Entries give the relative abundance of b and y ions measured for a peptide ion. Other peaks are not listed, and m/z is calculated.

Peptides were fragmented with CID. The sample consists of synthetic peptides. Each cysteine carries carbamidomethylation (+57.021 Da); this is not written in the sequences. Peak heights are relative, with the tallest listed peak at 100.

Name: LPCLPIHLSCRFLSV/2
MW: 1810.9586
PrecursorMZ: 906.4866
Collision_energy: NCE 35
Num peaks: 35
318.202 1 y3
371.175 22 b3
416.231 1 b7++
465.271 1 y4
484.259 13 b4
491.263 1 y8++
516.289 1 b9++
559.792 7 y9++
581.312 4 b5
596.304 1 b10++
616.334 1 y10++
621.372 6 y5
664.861 16 y11++
674.355 5 b11++
694.396 8 b6
721.403 15 y12++
747.889 28 b12++
781.403 9 y6
804.431 71 b13++
831.455 15 b7
849.945 59 y14++
868.435 36 y7
944.539 15 b8
981.519 25 y8
1031.571 3 b9
1118.578 41 y9
1191.601 2 b10
1231.662 6 y10
1328.714 100 y11
1347.702 1 b11
1441.798 23 y12
1494.771 1 b12
1601.829 6 y13
1607.855 1 b13
1698.882 1 y14

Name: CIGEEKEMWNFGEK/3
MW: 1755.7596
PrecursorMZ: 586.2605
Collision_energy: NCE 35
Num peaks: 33
167.092 1 y3++
274.122 4 b2
276.155 1 y2
331.143 1 b3
333.177 1 y3
359.165 1 b6++
390.687 1 y6++
423.687 1 b7++
456.208 1 y7++
460.186 1 b4
480.245 3 y4
489.207 1 b8++
520.729 1 y8++
584.776 1 y9++
589.229 1 b5
594.288 3 y5
639.268 1 b10++
649.298 8 y10++
712.802 1 b11++
713.819 3 y11++
717.324 1 b6
741.313 1 b12++
742.330 100 y12++
780.367 5 y6
798.872 3 y13++
805.834 1 b13++
846.366 1 b7
911.408 2 y7
977.407 1 b8
1040.451 1 y8
1163.486 1 b9
1277.529 1 b10
1297.588 1 y10

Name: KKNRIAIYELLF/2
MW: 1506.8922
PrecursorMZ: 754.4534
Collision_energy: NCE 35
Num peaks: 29
257.197 1 b2
279.170 1 y2
356.235 1 b6++
371.240 1 b3
392.254 1 y3
412.777 1 b7++
494.309 1 b8++
521.297 1 y4
527.341 1 b4
558.830 4 b9++
569.337 1 y9++
615.372 32 b10++
626.358 1 y10++
640.425 2 b5
671.914 100 b11++
684.360 1 y5
690.406 3 y11++
711.462 3 b6
797.444 1 y6
824.547 7 b7
868.482 1 y7
981.566 1 y8
987.610 4 b8
1116.652 3 b9
1137.667 1 y9
1229.736 2 b10
1251.710 1 y10
1342.821 1 b11
1379.805 1 y11

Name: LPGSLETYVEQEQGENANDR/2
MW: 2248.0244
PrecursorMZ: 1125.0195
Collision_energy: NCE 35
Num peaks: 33
355.198 4 b4
404.189 4 y3
468.282 1 b5
475.226 5 y4
589.269 24 y5
597.324 8 b6
698.372 3 b7
718.311 8 y6
775.333 43 y7
776.337 3 y13++
861.435 16 b8
891.382 1 y15++
903.391 35 y8
960.504 28 b9
991.440 5 y17++
1019.951 7 y18++
1032.434 35 y9
1068.477 26 y19++
1089.546 27 b10
1160.493 41 y10
1217.605 20 b11
1289.535 100 y11
1346.647 15 b12
1388.604 70 y12
1474.706 25 b13
1551.667 46 y13
1652.715 46 y14
1660.770 17 b15
1774.813 6 b16
1781.757 20 y15
1894.841 3 y16
1959.893 5 b18
1981.873 1 y17

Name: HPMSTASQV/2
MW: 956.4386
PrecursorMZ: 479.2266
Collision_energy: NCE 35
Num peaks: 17
235.119 5 b2
246.145 10 y2
313.142 14 b6++
333.177 19 y3
356.658 48 b7++
366.159 2 b3
404.214 4 y4
420.687 100 b8++
453.191 10 b4
505.262 3 y5
554.239 8 b5
592.294 1 y6
625.276 84 b6
712.308 33 b7
723.334 2 y7
820.387 1 y8
840.367 62 b8

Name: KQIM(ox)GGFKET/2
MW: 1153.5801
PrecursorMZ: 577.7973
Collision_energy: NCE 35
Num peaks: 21
249.108 3 y2
257.161 2 b2
316.165 1 b6++
370.245 6 b3
377.203 7 y3
393.179 1 y7++
449.721 1 y8++
453.747 12 b8++
513.750 2 y9++
517.280 7 b4
518.268 100 b9++
524.271 2 y4
581.293 1 y5
631.323 5 b6
638.314 11 y6
778.392 37 b7
785.350 9 y7
898.434 13 y8
906.487 38 b8
1026.492 14 y9
1035.529 1 b9

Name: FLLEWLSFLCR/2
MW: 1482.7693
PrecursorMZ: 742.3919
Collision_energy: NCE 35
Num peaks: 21
261.160 9 b2
335.150 19 y2
374.244 8 b3
398.213 16 y6++
448.234 25 y3
491.252 10 y7++
503.286 18 b4
595.302 65 y4
612.316 48 y9++
682.334 100 y5
689.366 37 b5
795.418 42 y6
802.450 40 b6
889.482 28 b7
981.497 59 y7
1036.550 10 b8
1110.540 25 y8
1149.634 16 b9
1223.624 32 y9
1309.665 10 b10
1336.708 1 y10

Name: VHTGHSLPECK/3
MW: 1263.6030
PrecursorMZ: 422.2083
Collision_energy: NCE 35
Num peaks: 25
147.113 1 y1
237.135 25 b2
267.123 23 y4++
307.143 26 y2
310.151 18 b6++
323.665 2 y5++
338.182 3 b3
366.693 44 b7++
367.181 44 y6++
395.204 1 b4
435.711 7 y7++
436.186 7 y3
464.221 3 y8++
479.741 18 b9++
514.745 44 y9++
532.263 8 b5
533.239 100 y4
559.756 3 b10++
583.275 9 y10++
619.295 5 b6
646.323 5 y5
732.379 6 b7
733.355 9 y6
927.435 1 y8
1028.483 1 y9

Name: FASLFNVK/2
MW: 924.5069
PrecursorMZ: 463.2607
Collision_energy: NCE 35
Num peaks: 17
147.113 1 y1
219.113 32 b2
246.181 1 y2
254.150 1 y4++
306.145 6 b3
310.692 1 y5++
354.208 2 y6++
360.224 3 y3
389.727 1 y7++
419.229 4 b4
507.293 20 y4
566.297 1 b5
620.377 10 y5
680.340 1 b6
707.409 100 y6
778.446 6 y7
779.409 3 b7